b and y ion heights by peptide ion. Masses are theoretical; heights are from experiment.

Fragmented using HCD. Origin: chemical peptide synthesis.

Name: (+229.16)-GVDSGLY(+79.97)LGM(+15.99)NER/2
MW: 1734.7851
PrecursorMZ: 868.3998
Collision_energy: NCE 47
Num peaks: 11
175.119 93 y1
287.192 83 b1
304.162 19 y2
386.260 31 b2
418.204 24 y3
501.287 100 b3
588.319 24 b4
645.341 72 b5
758.425 57 b6
1001.454 14 b7
1114.538 2 b8

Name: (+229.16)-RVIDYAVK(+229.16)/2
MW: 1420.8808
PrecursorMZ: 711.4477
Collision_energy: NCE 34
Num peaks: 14
376.276 45 y1
386.271 16 b1
475.344 8 y2
485.340 3 b2
546.381 6 y3
598.424 5 b3
709.445 91 y4
713.451 100 b4
824.472 8 y5
876.514 2 b5
937.556 5 y6
947.551 4 b6
1036.624 9 y7
1046.620 9 b7

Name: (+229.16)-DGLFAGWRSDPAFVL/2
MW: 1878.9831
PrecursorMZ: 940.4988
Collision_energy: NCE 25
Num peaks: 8
345.197 13 b1
515.303 4 b3
546.329 13 y5
667.838 100 b10++
751.883 4 b12++
825.417 22 b13++
874.952 30 b14++
1334.669 9 b10

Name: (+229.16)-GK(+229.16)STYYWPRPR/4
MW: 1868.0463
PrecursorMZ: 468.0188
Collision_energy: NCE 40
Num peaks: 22
175.119 61 y1
263.166 20 y4++
272.172 56 y2
287.192 7 b1
322.728 7 b2++
356.206 7 y5++
366.244 18 b3++
416.768 100 b4++
428.273 3 y3
437.738 6 y6++
498.300 99 b5++
525.326 51 y4
528.295 97 y10+++
565.652 6 b10+++
579.832 34 b6++
613.309 7 y9++
672.871 3 b7++
711.405 15 y5
832.529 1 b4
874.468 10 y6
1037.532 6 y7
1138.579 3 y8

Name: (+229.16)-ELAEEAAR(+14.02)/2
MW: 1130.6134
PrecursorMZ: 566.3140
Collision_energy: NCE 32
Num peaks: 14
189.135 100 y1
260.172 4 y2
331.209 67 y3
359.213 59 b1
460.251 33 y4
472.297 25 b2
543.334 26 b3
589.294 12 y5
660.331 27 y6
672.377 48 b4
773.415 53 y7
801.419 71 b5
872.456 59 b6
943.493 55 b7

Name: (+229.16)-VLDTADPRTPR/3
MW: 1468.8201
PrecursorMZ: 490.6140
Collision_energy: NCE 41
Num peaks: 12
175.119 7 y1
265.164 4 y4++
272.172 5 y2
313.690 100 y5++
329.239 14 b1
373.219 8 y3
442.323 5 b2
557.350 17 b3
626.373 1 y5
658.397 5 b4
729.434 3 b5
844.461 11 b6

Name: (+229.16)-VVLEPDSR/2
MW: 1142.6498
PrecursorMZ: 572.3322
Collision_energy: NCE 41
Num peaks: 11
175.119 13 y1
262.151 100 y2
329.239 26 b1
428.307 27 b2
474.231 16 y4
541.391 18 b3
603.273 2 y5
670.434 23 b4
716.357 3 y6
815.426 7 y7
882.513 11 b6

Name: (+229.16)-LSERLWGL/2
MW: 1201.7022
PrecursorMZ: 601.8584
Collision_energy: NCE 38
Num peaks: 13
132.102 80 y1
189.123 37 y2
343.254 44 b1
358.219 100 b4++
375.203 21 y3
414.761 23 b5++
430.286 27 b2
507.800 27 b6++
536.311 27 b7++
559.329 36 b3
644.388 33 y5
773.430 14 y6
860.462 66 y7

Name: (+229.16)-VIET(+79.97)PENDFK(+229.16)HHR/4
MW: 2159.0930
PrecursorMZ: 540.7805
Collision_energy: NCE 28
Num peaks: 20
175.119 14 y1
225.122 3 y3++
312.178 8 y2
318.526 11 y5+++
329.239 10 b1
356.868 2 y6+++
394.883 7 y7+++
403.751 4 y4++
442.323 28 b2
449.237 3 y3
470.248 100 y9+++
477.285 18 y5++
534.799 18 y6++
571.365 24 b3
591.820 65 y7++
616.981 2 b11+++
656.341 28 y8++
662.668 2 b12+++
704.868 24 y9++
752.379 3 b4

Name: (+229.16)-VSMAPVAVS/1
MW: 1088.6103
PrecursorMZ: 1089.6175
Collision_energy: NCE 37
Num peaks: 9
329.239 32 b1
416.271 72 b2
472.277 3 y5
547.311 100 b3
618.348 94 b4
715.401 16 b5
814.469 28 b6
885.507 23 b7
984.575 4 b8